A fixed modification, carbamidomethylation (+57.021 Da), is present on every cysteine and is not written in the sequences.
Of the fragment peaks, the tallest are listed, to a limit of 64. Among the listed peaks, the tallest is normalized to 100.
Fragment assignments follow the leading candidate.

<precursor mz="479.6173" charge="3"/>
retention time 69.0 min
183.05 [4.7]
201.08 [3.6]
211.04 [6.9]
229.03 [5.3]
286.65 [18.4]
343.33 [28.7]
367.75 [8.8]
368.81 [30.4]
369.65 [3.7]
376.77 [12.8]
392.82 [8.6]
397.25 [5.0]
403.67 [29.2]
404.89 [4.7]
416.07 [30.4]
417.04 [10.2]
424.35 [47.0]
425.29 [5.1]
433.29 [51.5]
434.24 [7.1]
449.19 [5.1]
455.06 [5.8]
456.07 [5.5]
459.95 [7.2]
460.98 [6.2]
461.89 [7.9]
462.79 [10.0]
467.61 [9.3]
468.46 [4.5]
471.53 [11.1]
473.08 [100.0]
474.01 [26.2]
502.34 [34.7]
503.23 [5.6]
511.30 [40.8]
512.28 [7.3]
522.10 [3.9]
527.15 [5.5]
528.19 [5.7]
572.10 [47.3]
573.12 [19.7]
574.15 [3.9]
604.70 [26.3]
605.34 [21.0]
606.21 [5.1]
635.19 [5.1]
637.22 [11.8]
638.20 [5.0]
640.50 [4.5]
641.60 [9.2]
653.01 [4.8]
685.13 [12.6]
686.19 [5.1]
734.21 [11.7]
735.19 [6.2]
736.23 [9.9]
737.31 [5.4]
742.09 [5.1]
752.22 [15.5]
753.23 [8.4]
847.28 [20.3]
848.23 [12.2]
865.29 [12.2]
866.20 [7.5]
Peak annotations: 416.07 y4; 473.08 y5 +G; 572.10 y6 +V; 286.65 y6^2; 685.13 y7 +L; 343.33 y7^2; 392.82 y8^2 +V; 449.19 y9^2 +L; 604.70 y12^2 +PLT; 229.03 b2 +EV; 752.22 b7; 376.77 b7^2; 865.29 b8 +L; 433.29 b8^2; 511.30 b10^2 +VG; 455.06 y5-H2O; 522.10 b5-H2O; 635.19 b6-H2O; 734.21 b7-H2O; 367.75 b7-H2O^2; 424.35 b8-H2O^2; 502.34 b10-H2O^2; 417.04 y4+i; 474.01 y5+i; 573.12 y6+i; 686.19 y7+i; 735.19 b7-H2O+i; 753.23 b7+i; 866.20 b8+i
Best match: EVPLTLVLVGPDGK (prob. 0.99)
Molecular formula: C66H113N15O20 | Calculated monoisotopic mass: 1435.8286 Da | Share of listed intensity explained: 67% | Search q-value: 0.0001 | Precursor neutral mass: 1435.830 Da | Order taken from the database: E1-V2, P3-T5, P11-K14

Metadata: Protease used: trypsin. Note that fragmentation was by CID. Fragment m/z values are accurate only to about 0.5.